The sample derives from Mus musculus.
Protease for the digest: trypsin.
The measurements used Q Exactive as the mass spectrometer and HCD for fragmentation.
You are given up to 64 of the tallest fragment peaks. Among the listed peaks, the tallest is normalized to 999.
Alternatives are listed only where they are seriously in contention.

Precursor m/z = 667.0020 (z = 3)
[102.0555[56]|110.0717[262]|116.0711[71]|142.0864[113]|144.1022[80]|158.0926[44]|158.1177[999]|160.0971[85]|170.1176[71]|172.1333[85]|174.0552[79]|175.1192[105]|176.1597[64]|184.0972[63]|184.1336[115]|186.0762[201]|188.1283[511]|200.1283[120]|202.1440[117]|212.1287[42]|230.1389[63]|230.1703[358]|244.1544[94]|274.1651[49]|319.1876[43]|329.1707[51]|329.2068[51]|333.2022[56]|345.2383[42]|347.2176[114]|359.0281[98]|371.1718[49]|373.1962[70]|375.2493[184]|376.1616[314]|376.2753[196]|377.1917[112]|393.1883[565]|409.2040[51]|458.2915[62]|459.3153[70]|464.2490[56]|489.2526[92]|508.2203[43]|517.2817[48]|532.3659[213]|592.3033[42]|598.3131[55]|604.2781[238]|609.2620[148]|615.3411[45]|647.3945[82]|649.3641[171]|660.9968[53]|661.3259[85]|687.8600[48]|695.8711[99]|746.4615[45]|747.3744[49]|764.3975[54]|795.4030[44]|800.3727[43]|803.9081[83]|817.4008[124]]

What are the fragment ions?
y2 (393.19) | whole tag (230.17) | y2-NH3 (376.16) | y4 (609.26) | b5 (817.40) | y1 (175.12) | b8++ (695.87) | prec-NH3+++ (661.33) | b10++ (803.91) | b3-NH3 (598.31) | prec-H2O+++ (661.00) | b5++ (409.20) | b3 (615.34) | y1-NH3 (158.09) | y3 (508.22) | b5-NH3 (800.37)

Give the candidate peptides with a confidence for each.
- [TMT6plex]-NRDSDK[TMT6plex]TDTDW[Dioxidation]R (confidence 90%)

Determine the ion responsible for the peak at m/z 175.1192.
For m/z 175.1192, the assignment is y1: the last residue (R), charge 1+.

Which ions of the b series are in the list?
b3, b5, b8 and b10.

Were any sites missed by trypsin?
2, located after R2 and K6.

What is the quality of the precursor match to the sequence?
A theoretical m/z of 667.0009 puts the error at +1.7 ppm.